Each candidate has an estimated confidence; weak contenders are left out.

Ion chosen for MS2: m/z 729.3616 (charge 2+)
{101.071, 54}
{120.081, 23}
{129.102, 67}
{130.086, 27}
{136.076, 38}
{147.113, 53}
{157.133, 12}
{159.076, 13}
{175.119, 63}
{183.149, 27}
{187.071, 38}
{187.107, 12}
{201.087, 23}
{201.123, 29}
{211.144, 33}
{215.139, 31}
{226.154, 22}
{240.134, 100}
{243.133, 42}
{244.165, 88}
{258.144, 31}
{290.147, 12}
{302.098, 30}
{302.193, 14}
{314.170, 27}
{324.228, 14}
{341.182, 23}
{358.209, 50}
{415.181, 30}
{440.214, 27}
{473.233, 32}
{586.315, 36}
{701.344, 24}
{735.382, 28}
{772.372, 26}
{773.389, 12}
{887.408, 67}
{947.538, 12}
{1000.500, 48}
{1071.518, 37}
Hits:
#1 GSLEAIDADIDNPK [0.99]
PTMs: none | Precursor mass error: +2.8 ppm | Backbone bonds with an ion: 11 of 13 | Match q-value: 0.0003 | Source protein: GST C-terminal domain-containing protein (PTTT1_LOCUS27428, A0A8J9X3B1) | Residues: 63-76 | Measured neutral mass: 1456.709 Da | Order not fixed by the main ion series: G1-L3
What each peak is:
- y1-18, 129.102
- y1-17, 130.086
- y1, 147.113
- internal DA-28, 159.076
- internal DA, 187.071
- internal EA, 201.087
- internal SL, 201.123
- internal LE-28, 215.139
- y2-18, 226.154
- b3-18, 240.134
- internal LE, 243.133
- y2, 244.165
- b3, 258.144
- internal DAD, 302.098
- internal LEA, 314.170
- y3-17, 341.182
- y3, 358.209
- internal IDAD, 415.181
- b5-18, 440.214
- y4, 473.233
- y5, 586.315
- y6, 701.344
- y7, 772.372
- y8, 887.408
- y9, 1000.500
- y10, 1071.518

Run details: This sample is of Phaeodactylum tricornutum origin. Experimental condition: strain: Pt1 CCMP2561; material: cells; time: 7 days. Cleaved with trypsin. Instrument: Q Exactive HF; fragmentation: HCD.